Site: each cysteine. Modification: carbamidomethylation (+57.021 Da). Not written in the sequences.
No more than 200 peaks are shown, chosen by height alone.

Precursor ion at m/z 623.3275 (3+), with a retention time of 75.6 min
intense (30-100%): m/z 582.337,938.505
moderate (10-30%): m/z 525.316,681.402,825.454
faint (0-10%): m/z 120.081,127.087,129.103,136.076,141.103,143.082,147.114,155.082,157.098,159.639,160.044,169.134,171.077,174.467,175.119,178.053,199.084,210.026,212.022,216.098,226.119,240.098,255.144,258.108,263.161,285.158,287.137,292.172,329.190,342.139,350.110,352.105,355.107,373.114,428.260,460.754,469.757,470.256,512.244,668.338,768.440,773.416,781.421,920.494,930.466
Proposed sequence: SGLGSQVGLMP(ox)GSVGPVGPR
How sure: 40%
Competing matches: something unlisted [60%]
Interpreted peaks: 127.087: internal GP-CO | 129.103: internal VG-CO | 143.082: internal P(ox)G-CO | 155.082: internal GP | 157.098: internal VG | 171.077: internal P(ox)G | 175.119: y_1 | 216.098: internal SQ | 240.098: internal P(ox)GS-H2O | 255.144: y_2-NH3 | 258.108: internal P(ox)GS | 263.161: y_5++ | 285.158: internal QVG | 329.190: y_3 | 428.260: y_4 | 460.754: y_10-H2O++ | 469.757: y_10++ | 470.256: y_10++ iso1 | 512.244: b_6-H2O | 525.316: y_5 | 582.337: y_6 | 668.338: b_8-H2O | 681.402: y_7 | 768.440: y_8 | 781.421: b_9-H2O | 825.454: y_9 | 920.494: y_10-H2O | 930.466: b_10 | 938.505: y_10

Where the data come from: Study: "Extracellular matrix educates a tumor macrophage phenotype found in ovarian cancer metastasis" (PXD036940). Species of origin: Homo sapiens. The study asks whether the tumor extracellular matrix directly educates tumor-associated macrophage phenotypes in ovarian cancer omental metastasis. Patient metastatic tissues were decellularized, and their ECM composition was profiled by ECM-focused proteomics; these profiles were grouped into ECM composition groups and related to disease score and immune cell counts. Monocytes were then cultured on the decellularized tissues. Sample details: clinical group: ovarian cancer metastasis; extract: ECM enrichment, urea solubilization, trypsin digest. The enzyme used for digestion was trypsin. Spectra from Q Exactive.